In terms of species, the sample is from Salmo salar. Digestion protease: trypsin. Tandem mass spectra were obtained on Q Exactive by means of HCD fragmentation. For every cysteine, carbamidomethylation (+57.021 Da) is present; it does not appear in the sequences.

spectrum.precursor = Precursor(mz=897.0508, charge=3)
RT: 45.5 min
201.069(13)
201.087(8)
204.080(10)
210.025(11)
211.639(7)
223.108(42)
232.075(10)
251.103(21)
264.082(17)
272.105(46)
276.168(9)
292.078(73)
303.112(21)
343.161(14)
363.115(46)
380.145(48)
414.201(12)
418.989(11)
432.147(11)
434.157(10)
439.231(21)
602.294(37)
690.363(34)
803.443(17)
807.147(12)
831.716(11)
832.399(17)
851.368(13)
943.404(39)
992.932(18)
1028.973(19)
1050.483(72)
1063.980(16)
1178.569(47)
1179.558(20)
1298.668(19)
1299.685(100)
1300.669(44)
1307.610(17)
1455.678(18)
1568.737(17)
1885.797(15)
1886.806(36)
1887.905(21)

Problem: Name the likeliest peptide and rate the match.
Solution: MCAAEAAVSDDNFEKSMMVYYTR
How sure: 99%

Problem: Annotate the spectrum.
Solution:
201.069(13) [?]
201.087(8) [int(AE)]
204.080(10) [int(CA-CO)]
210.025(11) [?]
211.639(7) [?]
223.108(42) [?]
232.075(10) [int(CA)]
251.103(21) [?]
264.082(17) [a2+]
272.105(46) [?]
276.168(9) [y2+]
292.078(73) [b2+]
303.112(21) [int(CAA)]
343.161(14) [int(AAEA)]
363.115(46) [b3+]
380.145(48) [?]
414.201(12) [?]
418.989(11) [?]
432.147(11) [?]
434.157(10) [b4+]
439.231(21) [y3+]
602.294(37) [y4+]
690.363(34) [?]
803.443(17) [?]
807.147(12) [?]
831.716(11) [?]
832.399(17) [y6+]
851.368(13) [?]
943.404(39) [y15++]
992.932(18) [y16++]
1028.973(19) [?]
1050.483(72) [y8+]
1063.980(16) [y18++]
1178.569(47) [y9+]
1179.558(20) [?]
1298.668(19) [?]
1299.685(100) [?]
1300.669(44) [?]
1307.610(17) [y10+]
1455.678(18) [?]
1568.737(17) [y12+]
1885.797(15) [y15+]
1886.806(36) [?]
1887.905(21) [?]

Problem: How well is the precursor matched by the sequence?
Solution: Theoretical m/z = 897.0516, thus error = -0.8 ppm.